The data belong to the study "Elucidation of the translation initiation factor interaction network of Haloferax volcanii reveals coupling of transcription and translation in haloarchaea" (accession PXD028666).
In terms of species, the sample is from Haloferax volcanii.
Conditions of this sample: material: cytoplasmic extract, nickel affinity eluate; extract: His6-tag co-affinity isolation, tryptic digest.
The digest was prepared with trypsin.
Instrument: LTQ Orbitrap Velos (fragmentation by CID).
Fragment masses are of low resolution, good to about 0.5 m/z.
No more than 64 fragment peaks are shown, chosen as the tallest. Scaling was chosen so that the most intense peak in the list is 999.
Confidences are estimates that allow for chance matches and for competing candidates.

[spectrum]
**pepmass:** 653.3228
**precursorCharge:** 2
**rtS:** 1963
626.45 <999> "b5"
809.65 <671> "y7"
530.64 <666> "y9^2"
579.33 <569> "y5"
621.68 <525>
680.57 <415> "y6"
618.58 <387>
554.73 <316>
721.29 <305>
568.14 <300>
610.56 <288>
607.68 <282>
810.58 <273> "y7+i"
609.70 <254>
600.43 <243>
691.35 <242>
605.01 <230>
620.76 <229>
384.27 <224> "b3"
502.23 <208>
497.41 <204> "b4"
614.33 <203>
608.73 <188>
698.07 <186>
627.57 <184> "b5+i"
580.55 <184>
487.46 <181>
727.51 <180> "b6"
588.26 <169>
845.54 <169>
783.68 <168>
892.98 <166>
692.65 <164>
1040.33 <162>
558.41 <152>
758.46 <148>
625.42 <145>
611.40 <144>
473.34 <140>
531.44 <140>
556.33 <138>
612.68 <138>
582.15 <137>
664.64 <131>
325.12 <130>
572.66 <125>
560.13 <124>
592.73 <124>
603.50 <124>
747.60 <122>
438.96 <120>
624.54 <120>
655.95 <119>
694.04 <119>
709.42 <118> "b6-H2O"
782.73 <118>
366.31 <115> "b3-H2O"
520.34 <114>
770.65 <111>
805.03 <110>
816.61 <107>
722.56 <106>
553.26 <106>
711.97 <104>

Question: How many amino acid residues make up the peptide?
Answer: It contains 11 residues.

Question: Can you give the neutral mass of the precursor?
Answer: 1304.631 Da, found by subtracting 1.00728 from the m/z and multiplying the difference by 2.

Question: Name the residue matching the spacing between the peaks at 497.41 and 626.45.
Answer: The gap is 129.04, which matches glutamate (E), residue mass 129.04.

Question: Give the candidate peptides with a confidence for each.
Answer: MDHLETPAVHR
Certainty: 0.99

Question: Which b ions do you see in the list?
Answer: b3, b4, b5 and b6.